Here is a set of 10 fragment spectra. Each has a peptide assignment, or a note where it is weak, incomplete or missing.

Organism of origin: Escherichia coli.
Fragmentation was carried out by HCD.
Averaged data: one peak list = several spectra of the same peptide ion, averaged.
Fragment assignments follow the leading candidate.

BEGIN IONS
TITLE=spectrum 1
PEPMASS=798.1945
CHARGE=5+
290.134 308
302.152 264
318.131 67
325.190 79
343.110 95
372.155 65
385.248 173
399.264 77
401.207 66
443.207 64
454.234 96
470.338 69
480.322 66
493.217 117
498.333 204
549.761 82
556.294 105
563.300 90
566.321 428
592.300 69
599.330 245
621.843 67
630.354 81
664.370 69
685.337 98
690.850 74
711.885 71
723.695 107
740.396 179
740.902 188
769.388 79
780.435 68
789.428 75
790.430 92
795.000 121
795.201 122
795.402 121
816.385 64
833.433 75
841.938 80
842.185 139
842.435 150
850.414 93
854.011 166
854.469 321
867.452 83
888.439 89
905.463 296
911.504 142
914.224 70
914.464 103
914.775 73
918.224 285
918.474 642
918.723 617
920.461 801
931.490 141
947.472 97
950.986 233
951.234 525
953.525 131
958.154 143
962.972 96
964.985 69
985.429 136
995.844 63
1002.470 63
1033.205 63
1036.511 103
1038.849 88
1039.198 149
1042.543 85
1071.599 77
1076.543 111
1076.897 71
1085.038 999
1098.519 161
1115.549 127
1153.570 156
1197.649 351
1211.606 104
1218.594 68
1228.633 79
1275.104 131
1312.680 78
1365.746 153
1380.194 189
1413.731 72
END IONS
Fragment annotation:
y19++ 1085.038
y24+++ 920.461
y10++ 566.321
a2 290.134
y16++ 905.463
y24++ 1380.194
y13++ M+1 740.902
y13++ 740.396
y20++ 1153.570
y27+++ M+1 1039.198
y25+++ 958.154
y22++ 1275.104
b9 1115.549
y28+++ 1076.543
y19+++ 723.695
y18++ 1036.511
y17++ 962.972
int. PINE 454.234
y22+++ 850.414
y27+++ 1038.849
y11++ 630.354
y20+++ 769.388
b10 1228.633
int. PIN 325.190
y14++ 833.433
y12++ 711.885
b2 318.131
y11-NH3++ 621.843
int. GFTH 443.207
y26+++ 995.844
b8 1002.470
First choice: WMGFTHLELLPINEHPFDGSWGYQPTGLYAPTRR (0.99)
Modified residues: none
Monoisotopic mass: 3985.9362 Da
Source protein: 1,4-alpha-glucan branching enzyme GlgB (glgB, P07762)
Location: 278-311

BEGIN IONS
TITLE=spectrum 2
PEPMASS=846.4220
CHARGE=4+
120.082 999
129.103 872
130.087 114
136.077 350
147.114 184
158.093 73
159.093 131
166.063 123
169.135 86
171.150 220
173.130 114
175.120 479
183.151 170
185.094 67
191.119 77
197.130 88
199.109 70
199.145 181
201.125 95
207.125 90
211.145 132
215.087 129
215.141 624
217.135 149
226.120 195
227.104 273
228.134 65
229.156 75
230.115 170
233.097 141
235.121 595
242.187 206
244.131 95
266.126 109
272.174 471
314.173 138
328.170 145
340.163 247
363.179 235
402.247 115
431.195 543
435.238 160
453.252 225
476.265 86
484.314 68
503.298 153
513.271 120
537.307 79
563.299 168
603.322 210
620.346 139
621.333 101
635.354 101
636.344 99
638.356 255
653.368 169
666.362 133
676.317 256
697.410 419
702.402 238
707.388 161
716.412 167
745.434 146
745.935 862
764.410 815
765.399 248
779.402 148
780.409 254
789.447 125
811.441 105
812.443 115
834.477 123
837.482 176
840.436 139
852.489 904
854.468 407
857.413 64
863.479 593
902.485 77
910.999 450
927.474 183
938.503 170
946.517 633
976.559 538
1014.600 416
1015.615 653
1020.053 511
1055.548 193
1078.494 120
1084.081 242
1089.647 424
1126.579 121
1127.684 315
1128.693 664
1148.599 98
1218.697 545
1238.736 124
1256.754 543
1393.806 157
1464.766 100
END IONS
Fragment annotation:
imm. F 120.082
y17++ 946.517
y18++ 1020.053
y1 175.120
y16++ 910.999
imm. Y 136.077
y6 780.409
y20++ 1084.081
a2 171.150
y7 927.474
b2 199.145
int. GAT 230.115
y4 503.298
int. QAGA 328.170
b3 314.173
y5 666.362
y10 1126.579
b5 513.271
y3 402.247
y13 1464.766
y21++ 1148.599
y16-NH3++ 902.485
y1-NH3 158.093
b9 857.413
First choice: VVDAQN(+0.98)GATTEEGAFALSRPLQAGAFNYTLNR (0.98)
Modified residues: deamidation on N6
Monoisotopic mass: 3381.6589 Da

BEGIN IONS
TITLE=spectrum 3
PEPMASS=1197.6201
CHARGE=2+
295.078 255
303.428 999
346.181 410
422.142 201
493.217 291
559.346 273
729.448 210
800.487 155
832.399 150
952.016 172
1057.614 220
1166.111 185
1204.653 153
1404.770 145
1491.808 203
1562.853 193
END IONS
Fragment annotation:
b3 346.181
b4 493.217
y5 559.346
int. M(+15.99)M(+15.99) 295.078
y11 1057.614
y7 729.448
y15 1491.808
y16 1562.853
y8 800.487
y12 1204.653
b7 832.399
y14 1404.770
First choice: VVM(+15.99)M(+15.99)PLEASSLM(+15.99)GSIAGIAELVK (0.90)
Modified residues: oxidation on M3, oxidation on M4 and oxidation on M12
Monoisotopic mass: 2393.2256 Da
Source protein: Protein QmcA (qmcA, P0AA53)
Location: 274-296

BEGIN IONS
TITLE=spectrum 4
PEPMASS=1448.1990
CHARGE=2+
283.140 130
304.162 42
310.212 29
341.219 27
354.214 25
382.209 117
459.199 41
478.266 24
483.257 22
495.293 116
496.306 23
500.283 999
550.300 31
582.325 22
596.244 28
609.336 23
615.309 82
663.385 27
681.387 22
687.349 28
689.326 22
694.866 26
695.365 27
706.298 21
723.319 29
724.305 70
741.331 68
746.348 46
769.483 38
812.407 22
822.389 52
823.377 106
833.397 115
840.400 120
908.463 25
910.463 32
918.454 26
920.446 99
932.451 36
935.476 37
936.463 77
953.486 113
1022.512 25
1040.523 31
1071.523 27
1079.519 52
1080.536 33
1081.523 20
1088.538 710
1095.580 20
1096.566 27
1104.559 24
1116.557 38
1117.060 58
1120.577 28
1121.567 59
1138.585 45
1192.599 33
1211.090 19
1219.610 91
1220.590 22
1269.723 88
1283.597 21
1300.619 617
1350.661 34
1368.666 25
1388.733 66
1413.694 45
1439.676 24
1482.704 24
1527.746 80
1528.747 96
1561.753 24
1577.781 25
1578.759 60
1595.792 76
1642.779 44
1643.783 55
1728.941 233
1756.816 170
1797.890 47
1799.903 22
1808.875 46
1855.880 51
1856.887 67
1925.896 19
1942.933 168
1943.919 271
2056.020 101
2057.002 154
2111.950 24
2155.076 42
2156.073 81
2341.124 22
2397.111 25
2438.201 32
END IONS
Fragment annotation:
y4 500.283
y10 1088.538
y12 1300.619
y18 M+1 1943.919
y16 1756.816
y18 1942.933
y19 M+1 2057.002
int. PGQ 283.140
b8 840.400
int. PGQV 382.209
int. PGQVI 495.293
b9 953.486
b8-NH3 823.377
y19 2056.020
y8 920.446
y14 M+1 1528.747
y5 615.309
y20 M+1 2156.073
y14 1527.746
b9-NH3 936.463
b15 1595.792
b7-NH3 724.305
b7 741.331
y17 M+1 1856.887
b15-NH3 1578.759
b11-H2O 1121.567
y15 M+1 1643.783
b8-H2O 822.389
y17 1855.880
y13 1413.694
y15 1642.779
y2 304.162
y20 2155.076
b4 459.199
b9-H2O 935.476
b13-H2O 1350.661
b10 1040.523
b7-H2O 723.319
b6-NH3 596.244
int. QVI 341.219
y10-NH3 1071.523
b13 1368.666
b10-H2O 1022.512
b15-H2O 1577.781
precursor-NH3++ 1439.676
b14 1482.704
y4-NH3 483.257
int. PGQVIS 582.325
a8 812.407
y12-NH3 1283.597
y18-NH3 1925.896
First choice: WGTNPGQVISVNDNIPDPASFADPVER (0.99)
Modified residues: none
Monoisotopic mass: 2894.3835 Da
Source protein: 3-isopropylmalate dehydratase large subunit (leuC, P0A6A6)
Location: 290-316

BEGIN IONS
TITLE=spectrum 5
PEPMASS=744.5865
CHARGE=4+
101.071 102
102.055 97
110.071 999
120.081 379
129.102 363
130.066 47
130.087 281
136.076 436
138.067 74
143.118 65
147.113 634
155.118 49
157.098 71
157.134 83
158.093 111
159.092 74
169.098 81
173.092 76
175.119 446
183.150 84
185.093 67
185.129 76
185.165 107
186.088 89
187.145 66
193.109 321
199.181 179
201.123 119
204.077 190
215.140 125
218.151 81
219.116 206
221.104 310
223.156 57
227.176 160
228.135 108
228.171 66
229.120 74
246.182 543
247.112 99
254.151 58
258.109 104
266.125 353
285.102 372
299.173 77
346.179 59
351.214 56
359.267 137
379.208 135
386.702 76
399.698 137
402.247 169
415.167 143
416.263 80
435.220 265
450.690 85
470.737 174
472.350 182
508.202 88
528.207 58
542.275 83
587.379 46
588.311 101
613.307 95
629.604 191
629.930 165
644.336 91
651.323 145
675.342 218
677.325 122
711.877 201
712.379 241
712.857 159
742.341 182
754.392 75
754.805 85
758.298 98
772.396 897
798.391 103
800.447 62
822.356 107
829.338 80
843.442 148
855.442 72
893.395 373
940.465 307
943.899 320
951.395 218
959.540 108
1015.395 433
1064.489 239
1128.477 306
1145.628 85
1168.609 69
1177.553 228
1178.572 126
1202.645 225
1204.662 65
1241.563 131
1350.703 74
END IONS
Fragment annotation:
imm. H 110.071
y8 772.396
y1 175.119
imm. Y 136.076
b8 893.395
b3 266.125
b19++ 943.899
y7 675.342
y4 402.247
y9 843.442
b4 379.208
y1-NH3 158.093
int. GAV 228.135
b16++ 822.356
int. EGA 258.109
a2 101.071
y6 588.311
imm. E 102.055
b6 613.307
b5 542.275
y8++ 386.702
y8-H2O 754.392
a4 351.214
First choice: GAHIYAEIVGYGATSDGADM(+15.99)VAPSGEGAVR, carrying a potassium ion in place of a proton (+37.956 Da) at an undetermined site (0.90)
Source protein: 3-oxoacyl-[acyl-carrier-protein] synthase 1 (fabB, P0A953)
Location: 250-279

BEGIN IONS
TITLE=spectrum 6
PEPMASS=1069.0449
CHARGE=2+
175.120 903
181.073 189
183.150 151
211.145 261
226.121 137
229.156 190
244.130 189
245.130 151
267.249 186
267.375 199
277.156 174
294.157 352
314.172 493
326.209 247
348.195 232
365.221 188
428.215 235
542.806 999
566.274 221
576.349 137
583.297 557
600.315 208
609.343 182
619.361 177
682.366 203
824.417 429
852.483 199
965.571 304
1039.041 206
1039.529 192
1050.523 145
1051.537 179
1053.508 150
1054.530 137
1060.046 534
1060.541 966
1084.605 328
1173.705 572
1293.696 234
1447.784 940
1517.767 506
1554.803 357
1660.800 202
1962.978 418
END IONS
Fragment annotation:
y9++ 542.806
precursor-NH3++ 1060.541
y1 175.120
y5 583.297
precursor-H2O++ 1060.046
b17 1962.978
b13 1554.803
y9 1084.605
b3 348.195
y5-NH3 566.274
y10++ 600.315
y6 682.366
b2 277.156
First choice: YLAIANYEDRFVVPSSHR (0.90)
Modified residues: none
Monoisotopic mass: 2136.0752 Da
Source protein: Respiratory nitrate reductase 1 beta chain (narH, P11349)
Location: 446-463

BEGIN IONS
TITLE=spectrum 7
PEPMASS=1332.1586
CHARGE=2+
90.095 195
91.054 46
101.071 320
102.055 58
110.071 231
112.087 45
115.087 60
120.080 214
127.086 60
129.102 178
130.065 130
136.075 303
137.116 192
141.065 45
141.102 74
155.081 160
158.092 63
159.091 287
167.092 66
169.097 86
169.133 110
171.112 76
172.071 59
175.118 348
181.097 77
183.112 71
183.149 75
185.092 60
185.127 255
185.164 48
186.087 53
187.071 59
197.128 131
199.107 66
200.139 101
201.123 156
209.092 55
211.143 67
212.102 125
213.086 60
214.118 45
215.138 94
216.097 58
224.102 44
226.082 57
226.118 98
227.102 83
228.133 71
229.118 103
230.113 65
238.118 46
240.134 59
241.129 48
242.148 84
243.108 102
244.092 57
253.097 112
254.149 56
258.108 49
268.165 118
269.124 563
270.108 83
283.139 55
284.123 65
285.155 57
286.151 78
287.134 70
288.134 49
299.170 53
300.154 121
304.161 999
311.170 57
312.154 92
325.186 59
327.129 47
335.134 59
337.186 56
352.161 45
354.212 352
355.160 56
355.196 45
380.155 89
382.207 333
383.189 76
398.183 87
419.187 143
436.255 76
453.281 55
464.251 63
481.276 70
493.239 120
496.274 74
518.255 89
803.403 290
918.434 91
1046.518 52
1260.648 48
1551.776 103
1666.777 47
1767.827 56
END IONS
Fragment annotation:
y2 304.161
int. PGN 269.124
y1 175.118
int. PGNI 382.207
imm. Q 101.071
imm. Y 136.075
y6 803.403
imm. W 159.091
y3 419.187
y13 1551.776
y7 918.434
y4 518.255
b3-H2O 398.183
y2-H2O 286.151
int. PGNIV 481.276
y2-NH3 287.134
y1-NH3 158.092
imm. E 102.055
int. N(+0.98)GA 244.092
int. GNI 285.155
int. QPG 283.139
y8 1046.518
b2 288.134
y10 1260.648
imm. R-NH3 112.087
First choice: WTQPGNIVTN(+0.98)GAYTLKDWVVN(+0.98)ER (0.98)
Modified residues: deamidation on N10 and deamidation on N21
Monoisotopic mass: 2662.3027 Da
Source protein: Periplasmic oligopeptide-binding protein OppA (oppA, P23843)
Location: 205-227

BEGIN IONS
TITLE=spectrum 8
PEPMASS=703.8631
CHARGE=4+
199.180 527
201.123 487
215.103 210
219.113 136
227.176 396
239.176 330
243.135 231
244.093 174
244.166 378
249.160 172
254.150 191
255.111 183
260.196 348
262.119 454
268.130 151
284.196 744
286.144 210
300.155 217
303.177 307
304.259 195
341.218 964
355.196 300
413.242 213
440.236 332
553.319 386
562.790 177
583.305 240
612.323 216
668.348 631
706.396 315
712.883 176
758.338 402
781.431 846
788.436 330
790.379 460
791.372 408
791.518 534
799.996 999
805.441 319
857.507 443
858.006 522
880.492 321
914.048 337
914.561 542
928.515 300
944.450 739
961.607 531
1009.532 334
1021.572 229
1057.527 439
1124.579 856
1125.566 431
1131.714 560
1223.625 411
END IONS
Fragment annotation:
y9 1124.579
y6 781.431
b8 944.450
y5 668.348
b6 790.379
b9 1057.527
y9 M+1 1125.566
y10 1223.625
b6 M+1 791.372
y4 553.319
y8 1009.532
y3 440.236
y7 880.492
y2 303.177
y10++ 612.323
y9++ 562.790
First choice: WPTEYLPGIFNASLVDEVLDIHQR (0.99)
Modified residues: none
Monoisotopic mass: 2811.4232 Da
Source protein: Cysteine synthase B (cysM, P16703)
Location: 212-235

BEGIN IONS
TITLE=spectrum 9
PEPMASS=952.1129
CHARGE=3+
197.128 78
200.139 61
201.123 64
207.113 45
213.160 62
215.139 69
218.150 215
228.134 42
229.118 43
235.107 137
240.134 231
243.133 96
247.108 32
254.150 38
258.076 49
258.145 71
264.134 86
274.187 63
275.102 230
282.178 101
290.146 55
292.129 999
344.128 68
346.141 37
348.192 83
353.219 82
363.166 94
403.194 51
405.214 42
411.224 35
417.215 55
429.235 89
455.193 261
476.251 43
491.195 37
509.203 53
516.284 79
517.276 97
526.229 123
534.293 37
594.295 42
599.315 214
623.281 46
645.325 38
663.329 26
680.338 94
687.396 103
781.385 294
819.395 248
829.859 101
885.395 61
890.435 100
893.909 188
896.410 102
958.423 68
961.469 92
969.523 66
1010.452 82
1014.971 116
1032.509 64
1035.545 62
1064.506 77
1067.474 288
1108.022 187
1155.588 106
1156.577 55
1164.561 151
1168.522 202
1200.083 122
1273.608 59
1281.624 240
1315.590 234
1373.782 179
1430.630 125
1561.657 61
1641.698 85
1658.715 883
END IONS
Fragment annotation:
y14 1658.715
y6 781.385
y9 1067.474
y22++ 1281.624
y11 1315.590
int. EK-H2O 240.134
b2-H2O 275.102
y10 1168.522
y15++ 893.909
y19++ 1108.022
y20++ 1164.561
int. YA 235.107
y12 1430.630
y21++ 1200.083
y17++ 1014.971
y7 896.410
y14++ 829.859
y4 517.276
int. LE 243.133
y5 680.338
int. SVLE 429.235
y14-NH3 1641.698
int. YAL 348.192
y8 1010.452
y18++ 1064.506
int. EK 258.145
int. LE-CO 215.139
int. PMD 344.128
y16++ 958.423
int. LS 201.123
int. VL 213.160
int. NL-CO 200.139
y13 1561.657
y2 290.146
b4-H2O 509.203
int. YA-CO 207.113
int. LD 229.118
int. NL 228.134
int. PMDF 491.195
First choice: YQ(+0.98)YALSVLEKPMDFTGNDTYNLDR (0.99)
Modified residues: deamidation on Q2
Monoisotopic mass: 2853.3167 Da
Source protein: Tail-specific protease (prc, P23865)
Location: 127-150

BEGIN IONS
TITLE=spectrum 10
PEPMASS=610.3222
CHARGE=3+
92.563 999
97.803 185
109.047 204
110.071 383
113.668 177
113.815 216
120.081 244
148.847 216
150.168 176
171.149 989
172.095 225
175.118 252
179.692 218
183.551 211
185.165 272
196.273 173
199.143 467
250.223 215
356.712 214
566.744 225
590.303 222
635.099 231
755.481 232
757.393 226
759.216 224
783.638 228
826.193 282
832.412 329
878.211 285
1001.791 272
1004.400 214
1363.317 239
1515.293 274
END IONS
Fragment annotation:
a2 171.149
b2 199.143
y7 832.412
y1 175.118
y5 590.303
First choice: VVIVGCGAQGLNQGLNMR (0.60)